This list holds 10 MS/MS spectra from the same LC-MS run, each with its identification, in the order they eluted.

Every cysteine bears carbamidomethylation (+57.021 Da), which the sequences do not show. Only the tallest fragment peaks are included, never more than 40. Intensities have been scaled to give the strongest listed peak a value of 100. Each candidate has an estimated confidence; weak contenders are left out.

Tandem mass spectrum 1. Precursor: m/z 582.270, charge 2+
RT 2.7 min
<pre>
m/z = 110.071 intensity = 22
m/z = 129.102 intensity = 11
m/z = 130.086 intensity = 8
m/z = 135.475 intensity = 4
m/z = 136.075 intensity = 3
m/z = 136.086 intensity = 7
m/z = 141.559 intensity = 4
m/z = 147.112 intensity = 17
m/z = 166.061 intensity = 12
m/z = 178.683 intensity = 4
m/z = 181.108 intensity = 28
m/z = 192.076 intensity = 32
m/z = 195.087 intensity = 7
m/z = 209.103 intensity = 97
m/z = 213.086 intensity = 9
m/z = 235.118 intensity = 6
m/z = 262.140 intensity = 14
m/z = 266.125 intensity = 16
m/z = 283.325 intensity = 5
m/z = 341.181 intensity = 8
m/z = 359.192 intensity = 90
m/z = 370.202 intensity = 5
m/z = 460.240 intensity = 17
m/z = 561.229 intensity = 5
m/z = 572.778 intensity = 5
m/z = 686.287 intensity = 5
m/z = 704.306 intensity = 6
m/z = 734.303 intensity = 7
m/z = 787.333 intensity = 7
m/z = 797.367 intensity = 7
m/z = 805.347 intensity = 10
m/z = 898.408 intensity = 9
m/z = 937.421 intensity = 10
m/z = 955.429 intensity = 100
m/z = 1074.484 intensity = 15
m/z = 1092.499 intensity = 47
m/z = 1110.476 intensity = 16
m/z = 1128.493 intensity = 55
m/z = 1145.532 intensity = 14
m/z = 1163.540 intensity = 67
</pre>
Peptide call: AHGTSSYTPDK 99%
Molecular formula: C49H74N14O19
Intensity explained: 69%
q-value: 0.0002
Fragment matches: 955.429 y9 | 209.103 b2 | 359.192 y3 | 1092.499 y10 | 181.108 a2 | 110.071 immonium H | 460.240 y4 | 147.112 y1 | 266.125 b3 | 1074.484 y10-H2O | 262.140 y2 | 129.102 y1-H2O | 937.421 y9-H2O | 805.347 b8 | 213.086 internal PD | 898.408 y8 | 130.086 y1-NH3 | 341.181 y3-H2O | 787.333 b8-H2O | 195.087 internal HG | 797.367 y7 | 704.306 b7 | 686.287 b7-H2O | 136.075 immonium Y

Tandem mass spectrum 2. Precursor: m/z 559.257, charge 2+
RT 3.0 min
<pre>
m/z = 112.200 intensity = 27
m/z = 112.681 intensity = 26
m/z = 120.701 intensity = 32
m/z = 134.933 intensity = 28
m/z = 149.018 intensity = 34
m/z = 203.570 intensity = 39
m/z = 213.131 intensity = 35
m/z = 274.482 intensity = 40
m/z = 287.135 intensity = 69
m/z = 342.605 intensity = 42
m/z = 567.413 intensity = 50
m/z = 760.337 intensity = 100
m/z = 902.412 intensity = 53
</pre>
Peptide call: SQAAPGSSPCR 90%
Molecular formula: C43H72N16O17S
Intensity explained: 39%
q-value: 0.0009
Fragment matches: 760.337 y7 | 287.135 b3 | 902.412 y9

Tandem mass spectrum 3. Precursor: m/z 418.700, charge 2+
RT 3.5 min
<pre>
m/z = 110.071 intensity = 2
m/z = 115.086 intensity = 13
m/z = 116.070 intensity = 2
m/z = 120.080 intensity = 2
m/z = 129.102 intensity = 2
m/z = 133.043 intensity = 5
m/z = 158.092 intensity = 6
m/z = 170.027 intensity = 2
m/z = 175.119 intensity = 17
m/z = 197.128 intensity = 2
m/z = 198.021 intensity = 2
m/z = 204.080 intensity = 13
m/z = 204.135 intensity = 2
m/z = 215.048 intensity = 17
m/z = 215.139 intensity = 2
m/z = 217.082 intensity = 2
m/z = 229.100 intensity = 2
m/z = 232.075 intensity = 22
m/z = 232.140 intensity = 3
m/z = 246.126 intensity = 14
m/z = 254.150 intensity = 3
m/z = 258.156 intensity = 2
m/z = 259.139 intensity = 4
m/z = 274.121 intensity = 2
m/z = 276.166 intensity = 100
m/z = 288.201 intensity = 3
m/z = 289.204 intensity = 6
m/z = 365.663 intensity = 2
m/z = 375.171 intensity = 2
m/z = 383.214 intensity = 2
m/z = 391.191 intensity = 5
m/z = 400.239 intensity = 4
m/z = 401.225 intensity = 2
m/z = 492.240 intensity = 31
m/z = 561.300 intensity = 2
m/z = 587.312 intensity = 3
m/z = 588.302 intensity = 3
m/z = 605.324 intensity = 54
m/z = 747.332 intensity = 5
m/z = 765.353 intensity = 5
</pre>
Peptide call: ACLTDTR 99%
Molecular formula: C32H57N11O13S
Intensity explained: 79%
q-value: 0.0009
Fragment matches: 276.166 y2 | 605.324 y5 | 492.240 y4 | 232.075 b2 | 175.119 y1 | 246.126 internal CL-CO | 204.080 a2 | 158.092 y1-NH3 | 133.043 immonium C(cam) | 391.191 y3 | 765.353 y6 | 259.139 y2-NH3 | 587.312 y5-H2O | 588.302 y5-NH3 | 215.139 internal LT | 375.171 internal CLT | 258.156 y2-H2O | 217.082 internal TD | 274.121 internal CL | 197.128 internal LT-H2O

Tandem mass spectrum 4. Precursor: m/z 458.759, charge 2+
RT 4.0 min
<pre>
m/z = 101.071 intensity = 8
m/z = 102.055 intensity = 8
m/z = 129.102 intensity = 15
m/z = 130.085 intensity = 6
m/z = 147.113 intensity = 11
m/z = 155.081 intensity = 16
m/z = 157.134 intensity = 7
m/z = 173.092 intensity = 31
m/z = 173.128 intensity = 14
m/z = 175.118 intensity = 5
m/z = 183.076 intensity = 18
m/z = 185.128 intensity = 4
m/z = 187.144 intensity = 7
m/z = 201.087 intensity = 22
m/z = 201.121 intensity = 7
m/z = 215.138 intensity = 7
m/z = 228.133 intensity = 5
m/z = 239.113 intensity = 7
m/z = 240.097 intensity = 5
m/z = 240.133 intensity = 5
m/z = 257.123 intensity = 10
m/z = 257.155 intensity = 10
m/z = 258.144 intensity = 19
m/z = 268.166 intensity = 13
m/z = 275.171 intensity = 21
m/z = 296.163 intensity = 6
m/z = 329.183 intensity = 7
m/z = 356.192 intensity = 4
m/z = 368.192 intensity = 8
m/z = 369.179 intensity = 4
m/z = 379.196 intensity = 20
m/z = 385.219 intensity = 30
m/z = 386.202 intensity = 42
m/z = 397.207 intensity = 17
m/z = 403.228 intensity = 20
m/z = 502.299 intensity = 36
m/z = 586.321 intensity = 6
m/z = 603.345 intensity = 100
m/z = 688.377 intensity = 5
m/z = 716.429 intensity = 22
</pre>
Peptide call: EAITVQQK 99%
Molecular formula: C39H69N11O14
Intensity explained: 84%
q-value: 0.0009
Fragment matches: 603.345 y5 | 386.202 y3-NH3 | 502.299 y4 | 173.092 a2 | 385.219 y3-H2O | 201.087 b2 | 716.429 y6 | 275.171 y2 | 403.228 y3 | 258.144 y2-NH3 | 183.076 b2-H2O | 397.207 b4-H2O | 129.102 y1-H2O | 173.128 internal TV-CO | 147.113 y1 | 257.123 internal QQ | 101.071 immonium Q | 102.055 a1 | 201.121 internal TV | 157.134 internal AI-CO | 215.138 internal IT | 187.144 internal IT-CO | 329.183 internal TVQ | 296.163 b3-H2O | 586.321 y5-NH3 | 130.085 y1-NH3 | 228.133 internal VQ | 185.128 internal AI | 356.192 internal VQQ

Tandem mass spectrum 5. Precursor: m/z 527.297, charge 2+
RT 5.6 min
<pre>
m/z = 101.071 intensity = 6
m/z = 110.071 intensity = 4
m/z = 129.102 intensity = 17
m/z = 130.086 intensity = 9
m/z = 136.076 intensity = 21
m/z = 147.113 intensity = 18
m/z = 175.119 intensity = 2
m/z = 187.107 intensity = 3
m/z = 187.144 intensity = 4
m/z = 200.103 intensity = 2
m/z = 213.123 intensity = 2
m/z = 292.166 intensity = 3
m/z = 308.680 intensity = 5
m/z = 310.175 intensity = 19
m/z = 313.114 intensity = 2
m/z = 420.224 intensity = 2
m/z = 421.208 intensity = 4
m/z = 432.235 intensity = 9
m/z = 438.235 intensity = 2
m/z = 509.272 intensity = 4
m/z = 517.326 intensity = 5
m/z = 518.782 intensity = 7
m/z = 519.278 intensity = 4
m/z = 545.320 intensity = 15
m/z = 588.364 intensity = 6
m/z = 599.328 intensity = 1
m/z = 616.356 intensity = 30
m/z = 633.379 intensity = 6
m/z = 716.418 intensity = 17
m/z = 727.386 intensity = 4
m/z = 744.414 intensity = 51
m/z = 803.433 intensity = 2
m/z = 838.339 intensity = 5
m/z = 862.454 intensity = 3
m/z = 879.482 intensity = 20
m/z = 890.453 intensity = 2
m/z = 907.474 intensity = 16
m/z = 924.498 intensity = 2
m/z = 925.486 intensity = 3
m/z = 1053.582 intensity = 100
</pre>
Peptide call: RFQIAQYK 99%
Molecular formula: C49H76N14O12
Intensity explained: 91%
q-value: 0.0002
Fragment matches: 1053.582 prec | 744.414 b6 | 616.356 b5 | 136.076 immonium Y | 879.482 a7 | 310.175 y2 | 147.113 y1 | 716.418 a6 | 129.102 y1-H2O | 907.474 b7 | 545.320 b4 | 130.086 y1-NH3 | 432.235 b3 | 518.782 prec-NH3^2+ | 588.364 a5 | 101.071 immonium Q | 517.326 a4 | 308.680 b5^2+ | 421.208 y3-NH3 | 727.386 b6-NH3 | 509.272 y4 | 292.166 y2-H2O | 890.453 b7-NH3 | 420.224 y3-H2O | 200.103 internal AQ | 438.235 y3 | 599.328 b5-NH3

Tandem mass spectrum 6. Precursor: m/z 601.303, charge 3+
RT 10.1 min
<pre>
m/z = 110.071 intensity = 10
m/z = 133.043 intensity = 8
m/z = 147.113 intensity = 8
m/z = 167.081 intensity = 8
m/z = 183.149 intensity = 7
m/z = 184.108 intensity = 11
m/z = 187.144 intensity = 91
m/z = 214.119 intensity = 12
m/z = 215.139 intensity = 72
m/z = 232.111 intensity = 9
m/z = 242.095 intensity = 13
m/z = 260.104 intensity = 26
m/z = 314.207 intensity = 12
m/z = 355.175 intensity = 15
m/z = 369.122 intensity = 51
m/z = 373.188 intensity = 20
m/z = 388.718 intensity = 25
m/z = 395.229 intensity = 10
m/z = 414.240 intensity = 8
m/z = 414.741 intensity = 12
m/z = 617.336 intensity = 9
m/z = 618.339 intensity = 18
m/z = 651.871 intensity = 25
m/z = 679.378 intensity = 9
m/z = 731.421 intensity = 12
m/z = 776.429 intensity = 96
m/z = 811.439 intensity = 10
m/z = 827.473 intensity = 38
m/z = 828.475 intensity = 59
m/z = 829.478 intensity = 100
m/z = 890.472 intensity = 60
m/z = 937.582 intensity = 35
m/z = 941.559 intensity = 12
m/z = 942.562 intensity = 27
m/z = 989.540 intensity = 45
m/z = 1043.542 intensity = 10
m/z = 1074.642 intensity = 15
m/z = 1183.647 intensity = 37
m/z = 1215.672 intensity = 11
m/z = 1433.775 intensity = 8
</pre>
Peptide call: (pyro)-QPCMPMHPDRPLVIK 90%
Molecular formula: C79H128N22O20S3
Intensity explained: 15%
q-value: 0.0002
Fragment matches: 369.122 b3 | 937.582 y8 | 651.871 y11^2+ | 1074.642 y9 | 110.071 immonium H | 1433.775 y12 | 133.043 immonium C(cam) | 147.113 y1

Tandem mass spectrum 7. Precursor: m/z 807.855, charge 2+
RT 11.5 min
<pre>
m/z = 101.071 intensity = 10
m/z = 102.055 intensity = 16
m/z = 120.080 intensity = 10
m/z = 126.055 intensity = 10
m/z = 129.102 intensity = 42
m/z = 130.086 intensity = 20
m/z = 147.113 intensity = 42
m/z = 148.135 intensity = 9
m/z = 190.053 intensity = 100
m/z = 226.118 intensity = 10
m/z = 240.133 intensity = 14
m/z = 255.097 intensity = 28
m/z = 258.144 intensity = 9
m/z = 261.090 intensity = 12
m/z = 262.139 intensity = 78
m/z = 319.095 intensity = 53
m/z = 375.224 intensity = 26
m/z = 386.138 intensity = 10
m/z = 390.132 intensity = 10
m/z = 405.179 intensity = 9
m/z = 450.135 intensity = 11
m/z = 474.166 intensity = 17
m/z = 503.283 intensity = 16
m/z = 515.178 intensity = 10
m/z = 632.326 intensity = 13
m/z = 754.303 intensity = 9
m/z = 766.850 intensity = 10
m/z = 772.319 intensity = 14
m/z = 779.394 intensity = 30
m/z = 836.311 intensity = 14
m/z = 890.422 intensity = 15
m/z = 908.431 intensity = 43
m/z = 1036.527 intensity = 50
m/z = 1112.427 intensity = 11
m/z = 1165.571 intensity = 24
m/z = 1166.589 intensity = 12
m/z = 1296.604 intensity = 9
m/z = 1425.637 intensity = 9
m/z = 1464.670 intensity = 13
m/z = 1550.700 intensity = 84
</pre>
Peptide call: (ac)-M(ox)EMEKEFEQIDK 99%
Molecular formula: C68H107N15O26S2
Intensity explained: 81%
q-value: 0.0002
Fragment matches: 190.053 b1 | 262.139 y2 | 319.095 b2 | 1036.527 y8 | 908.431 y7 | 147.113 y1 | 129.102 y1-H2O | 779.394 y6 | 255.097 b2-CH4SO | 375.224 y3 | 1165.571 y9 | 130.086 y1-NH3 | 102.055 immonium E | 503.283 y4 | 890.422 y7-H2O | 240.133 internal EK-H2O | 836.311 b6 | 772.319 b6-CH4SO | 632.326 y5 | 261.090 internal EM | 1112.427 b8 | 450.135 b3 | 515.178 b4-CH4SO | 386.138 b3-CH4SO | 120.080 immonium F | 390.132 internal EME | 101.071 immonium Q | 258.144 internal EK | 405.179 internal FEQ | 1296.604 y10 | 1425.637 y11

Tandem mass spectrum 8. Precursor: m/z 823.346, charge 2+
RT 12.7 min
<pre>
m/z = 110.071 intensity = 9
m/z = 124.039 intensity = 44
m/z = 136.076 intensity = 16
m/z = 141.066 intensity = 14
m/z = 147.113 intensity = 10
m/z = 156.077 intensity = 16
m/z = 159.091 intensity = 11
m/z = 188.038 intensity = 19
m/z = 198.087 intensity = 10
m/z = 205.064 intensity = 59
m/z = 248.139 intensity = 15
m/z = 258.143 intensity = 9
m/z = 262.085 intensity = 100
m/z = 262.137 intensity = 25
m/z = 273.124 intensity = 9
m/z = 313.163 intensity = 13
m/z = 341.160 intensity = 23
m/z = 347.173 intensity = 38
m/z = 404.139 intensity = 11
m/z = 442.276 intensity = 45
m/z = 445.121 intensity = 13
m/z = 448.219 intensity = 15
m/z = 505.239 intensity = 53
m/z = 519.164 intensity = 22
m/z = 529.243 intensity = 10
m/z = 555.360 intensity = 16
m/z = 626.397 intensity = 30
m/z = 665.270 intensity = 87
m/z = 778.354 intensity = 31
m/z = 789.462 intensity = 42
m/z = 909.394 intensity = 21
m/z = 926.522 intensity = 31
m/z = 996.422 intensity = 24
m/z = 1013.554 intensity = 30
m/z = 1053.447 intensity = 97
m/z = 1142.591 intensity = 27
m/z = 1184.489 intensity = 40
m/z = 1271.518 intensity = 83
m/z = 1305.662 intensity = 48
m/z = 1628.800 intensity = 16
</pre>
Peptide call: GM(ox)GLSMGSMICGWDK 99%
Molecular formula: C67H108N18O22S4
Intensity explained: 59%
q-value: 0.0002
Fragment matches: 262.085 b3 | 1053.447 y9 | 665.270 y5 | 1271.518 y11 | 205.064 b2 | 505.239 y4 | 1184.489 y10 | 778.354 y6 | 262.137 y2 | 996.422 y8 | 519.164 internal CGWD | 909.394 y7 | 448.219 y3 | 141.066 b2-CH4SO | 404.139 internal CGW | 159.091 immonium W | 147.113 y1 | 198.087 b3-CH4SO | 529.243 b6-CH4SO | 258.143 internal GLS

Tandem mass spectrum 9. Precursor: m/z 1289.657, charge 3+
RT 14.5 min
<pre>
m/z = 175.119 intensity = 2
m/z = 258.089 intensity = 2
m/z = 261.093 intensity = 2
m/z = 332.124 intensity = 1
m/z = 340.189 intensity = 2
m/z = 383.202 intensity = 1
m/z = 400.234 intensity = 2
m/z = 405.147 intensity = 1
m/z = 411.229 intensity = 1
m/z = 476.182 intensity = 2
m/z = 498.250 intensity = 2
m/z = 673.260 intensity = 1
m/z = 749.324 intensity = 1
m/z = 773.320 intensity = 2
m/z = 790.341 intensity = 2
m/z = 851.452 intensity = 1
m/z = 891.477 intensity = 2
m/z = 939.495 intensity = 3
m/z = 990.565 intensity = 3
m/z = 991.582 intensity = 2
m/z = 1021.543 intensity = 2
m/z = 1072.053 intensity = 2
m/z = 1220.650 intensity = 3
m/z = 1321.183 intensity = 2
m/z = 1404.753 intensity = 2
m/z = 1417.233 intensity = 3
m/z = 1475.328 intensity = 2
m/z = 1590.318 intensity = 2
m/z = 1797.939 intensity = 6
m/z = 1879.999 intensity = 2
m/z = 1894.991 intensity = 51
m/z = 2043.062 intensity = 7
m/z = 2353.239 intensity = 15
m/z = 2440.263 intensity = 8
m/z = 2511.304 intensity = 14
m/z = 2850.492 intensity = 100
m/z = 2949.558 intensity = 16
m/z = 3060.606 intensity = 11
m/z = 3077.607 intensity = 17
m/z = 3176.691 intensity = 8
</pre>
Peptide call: GSMEASQVQVPLEASPITFPPPCAPERPPISPVPGAR 90%
Molecular formula: C171H272N46O52S2
Intensity explained: 91%
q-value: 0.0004
Fragment matches: 2850.492 y27 | 1894.991 y18 | 3077.607 y29 | 2949.558 y28 | 2353.239 y22 | 2511.304 y24 | 3060.606 y29-NH3 | 2440.263 y23 | 3176.691 y30 | 1797.939 y17 | 990.565 y10 | 1417.233 y27-NH3^2+ | 939.495 y18-NH3^2+ | 1220.650 y23^2+ | 476.182 b5 | 340.189 internal PLE | 1072.053 y20^2+ | 175.119 y1 | 790.341 b8 | 400.234 y4 | 1021.543 y19^2+ | 258.089 b3-H2O | 773.320 b8-NH3 | 673.260 b7-H2O | 405.147 b4 | 383.202 y4-NH3 | 332.124 internal MEA

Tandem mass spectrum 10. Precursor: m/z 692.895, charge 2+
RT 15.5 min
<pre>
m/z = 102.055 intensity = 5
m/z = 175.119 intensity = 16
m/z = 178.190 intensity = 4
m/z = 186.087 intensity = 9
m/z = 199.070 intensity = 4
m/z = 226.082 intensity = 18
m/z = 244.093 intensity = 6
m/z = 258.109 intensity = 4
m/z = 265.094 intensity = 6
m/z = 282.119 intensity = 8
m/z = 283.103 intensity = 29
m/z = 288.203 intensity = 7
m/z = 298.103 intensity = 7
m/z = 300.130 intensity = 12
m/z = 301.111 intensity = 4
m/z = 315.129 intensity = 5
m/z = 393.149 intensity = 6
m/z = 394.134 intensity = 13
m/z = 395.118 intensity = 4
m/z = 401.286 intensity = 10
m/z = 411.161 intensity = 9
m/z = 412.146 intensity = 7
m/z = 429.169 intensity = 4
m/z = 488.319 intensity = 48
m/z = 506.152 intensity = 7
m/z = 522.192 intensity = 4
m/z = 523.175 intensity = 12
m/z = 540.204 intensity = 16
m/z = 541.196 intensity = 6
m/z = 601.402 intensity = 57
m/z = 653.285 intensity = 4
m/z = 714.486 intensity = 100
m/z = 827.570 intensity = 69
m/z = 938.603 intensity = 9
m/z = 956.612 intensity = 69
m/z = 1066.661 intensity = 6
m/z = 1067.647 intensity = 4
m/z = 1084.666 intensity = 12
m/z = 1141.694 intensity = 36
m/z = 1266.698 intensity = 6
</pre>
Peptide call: ENGQEILLSLIR 99%
Molecular formula: C60H105N17O20
Intensity explained: 87%
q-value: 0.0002
Fragment matches: 714.486 y6 | 827.570 y7 | 956.612 y8 | 601.402 y5 | 488.319 y4 | 1141.694 y10 | 283.103 b3-H2O | 226.082 b2-H2O | 175.119 y1 | 540.204 b5-H2O | 1084.666 y9 | 300.130 internal NGQ | 401.286 y3 | 411.161 b4-H2O | 938.603 y8-H2O | 186.087 internal GQ | 412.146 b4-NH3 | 288.203 y2 | 244.093 b2 | 1066.661 y9-H2O | 315.129 internal GQE | 102.055 a1 | 258.109 internal QE | 1067.647 y9-NH3 | 301.111 b3 | 429.169 b4 | 653.285 b6-H2O

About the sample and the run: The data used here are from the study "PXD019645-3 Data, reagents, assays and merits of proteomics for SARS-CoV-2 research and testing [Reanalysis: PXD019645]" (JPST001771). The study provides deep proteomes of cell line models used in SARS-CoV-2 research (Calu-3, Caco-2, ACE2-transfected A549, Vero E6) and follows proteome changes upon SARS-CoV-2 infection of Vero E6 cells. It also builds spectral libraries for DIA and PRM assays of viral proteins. Sample conditions: material: cells. The peptides come from proteins digested with trypsin. Which instrument? Orbitrap Fusion Lumos.